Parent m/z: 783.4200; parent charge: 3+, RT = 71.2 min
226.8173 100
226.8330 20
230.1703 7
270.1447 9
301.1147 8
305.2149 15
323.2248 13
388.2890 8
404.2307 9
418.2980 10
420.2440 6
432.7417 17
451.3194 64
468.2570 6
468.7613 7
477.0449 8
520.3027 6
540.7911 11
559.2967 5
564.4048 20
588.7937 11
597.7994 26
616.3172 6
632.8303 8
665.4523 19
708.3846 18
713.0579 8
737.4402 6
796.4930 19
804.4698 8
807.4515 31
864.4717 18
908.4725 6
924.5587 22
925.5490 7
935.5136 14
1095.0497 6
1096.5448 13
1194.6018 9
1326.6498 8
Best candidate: (+304.21)-SQSTVGAGDSMVGAMTLK(+304.21) [0.99]
Mods: a TMTpro tag on the N-terminus and a TMTpro tag on K18; Elemental formula: C86[13C]14H172N22[15N]4O33S2; Calculated monoisotopic mass: 2347.2373 Da; Precursor mass error: +0.4 ppm; Matched intensity: 43%; Bonds covered: 11 of 17; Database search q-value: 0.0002; Measured neutral mass: 2347.238 Da
Assignments:
  451.32 y1
  564.40 y2
  665.45 y3
  796.49 y4
  924.56 y6
  520.30 b2
  708.38 b4
  807.45 b5
  864.47 b6
  935.51 b7
  1194.60 b10
  301.11 int. GAGD
  305.21 cleaved tag

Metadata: Cleaved with trypsin. Acquired on Orbitrap Fusion Lumos.